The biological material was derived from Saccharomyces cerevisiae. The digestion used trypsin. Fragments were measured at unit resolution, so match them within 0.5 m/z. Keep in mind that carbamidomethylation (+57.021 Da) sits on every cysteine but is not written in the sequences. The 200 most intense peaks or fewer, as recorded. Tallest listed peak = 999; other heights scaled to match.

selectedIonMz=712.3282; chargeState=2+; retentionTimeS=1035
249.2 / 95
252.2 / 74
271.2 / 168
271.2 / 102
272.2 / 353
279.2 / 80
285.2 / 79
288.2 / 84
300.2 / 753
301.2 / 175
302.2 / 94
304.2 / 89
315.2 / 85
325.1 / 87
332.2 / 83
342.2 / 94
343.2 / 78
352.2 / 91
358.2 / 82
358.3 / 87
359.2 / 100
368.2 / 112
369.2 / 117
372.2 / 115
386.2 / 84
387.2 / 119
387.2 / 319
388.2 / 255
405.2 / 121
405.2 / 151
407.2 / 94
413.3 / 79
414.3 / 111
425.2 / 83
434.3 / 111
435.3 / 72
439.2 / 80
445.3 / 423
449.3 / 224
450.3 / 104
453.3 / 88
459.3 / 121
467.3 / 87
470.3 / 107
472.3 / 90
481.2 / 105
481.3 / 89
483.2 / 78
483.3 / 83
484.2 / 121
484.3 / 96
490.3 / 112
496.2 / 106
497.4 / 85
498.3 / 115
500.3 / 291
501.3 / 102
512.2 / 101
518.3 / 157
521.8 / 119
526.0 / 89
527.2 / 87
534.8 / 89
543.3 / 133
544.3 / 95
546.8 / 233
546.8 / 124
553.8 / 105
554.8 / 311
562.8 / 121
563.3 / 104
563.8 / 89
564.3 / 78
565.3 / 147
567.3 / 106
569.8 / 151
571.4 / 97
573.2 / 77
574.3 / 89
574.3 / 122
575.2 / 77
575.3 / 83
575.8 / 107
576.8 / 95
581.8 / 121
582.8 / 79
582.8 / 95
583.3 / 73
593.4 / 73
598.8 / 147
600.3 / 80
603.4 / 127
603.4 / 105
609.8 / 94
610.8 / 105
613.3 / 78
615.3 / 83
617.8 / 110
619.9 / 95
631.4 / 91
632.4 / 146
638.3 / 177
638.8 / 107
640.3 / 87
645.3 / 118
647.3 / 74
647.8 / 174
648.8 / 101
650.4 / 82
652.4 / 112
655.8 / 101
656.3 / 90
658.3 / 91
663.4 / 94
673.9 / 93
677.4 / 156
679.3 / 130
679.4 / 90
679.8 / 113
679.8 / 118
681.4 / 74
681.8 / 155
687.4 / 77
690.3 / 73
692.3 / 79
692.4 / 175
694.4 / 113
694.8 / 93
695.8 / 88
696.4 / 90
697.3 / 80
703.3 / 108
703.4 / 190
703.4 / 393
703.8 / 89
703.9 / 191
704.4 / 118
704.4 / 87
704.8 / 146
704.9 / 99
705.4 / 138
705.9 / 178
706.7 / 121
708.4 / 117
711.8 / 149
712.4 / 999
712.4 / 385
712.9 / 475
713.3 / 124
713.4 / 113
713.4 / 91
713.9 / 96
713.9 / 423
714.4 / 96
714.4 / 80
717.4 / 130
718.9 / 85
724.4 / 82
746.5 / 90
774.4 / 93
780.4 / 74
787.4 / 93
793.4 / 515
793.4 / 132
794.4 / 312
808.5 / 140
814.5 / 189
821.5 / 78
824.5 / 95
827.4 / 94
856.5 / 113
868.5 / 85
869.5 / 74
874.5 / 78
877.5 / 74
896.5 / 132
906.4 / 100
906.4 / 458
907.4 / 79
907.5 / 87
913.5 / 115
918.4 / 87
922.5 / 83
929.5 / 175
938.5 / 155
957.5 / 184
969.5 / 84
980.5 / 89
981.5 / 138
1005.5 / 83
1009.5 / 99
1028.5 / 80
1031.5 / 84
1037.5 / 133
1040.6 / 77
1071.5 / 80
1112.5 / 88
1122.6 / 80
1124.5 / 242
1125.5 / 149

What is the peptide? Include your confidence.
{"LWSMLNDDSNTK": "firm, 99%"}

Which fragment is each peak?
m/z 449.3: y4
m/z 564.3: y5
m/z 679.3: y6
m/z 793.4: y7
m/z 906.4: y8
m/z 1037.5: y9
m/z 1124.5: y10
m/z 300.2: b2
m/z 387.2: b3
m/z 518.3: b4
m/z 631.4: b5
m/z 369.2: b3-H2O
m/z 500.3: b4-H2O
m/z 613.3: b5-H2O
m/z 957.5: b8-H2O
m/z 272.2: a2
m/z 359.2: a3
m/z 490.3: a4
m/z 603.4: a5
m/z 703.4: prec-H2O++
m/z 501.3: b4-H2O M+1
m/z 907.4: y8 M+1
m/z 1125.5: y10 M+1

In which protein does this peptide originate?
Heat shock transcription factor (HSF1, P10961), residues 179 to 190.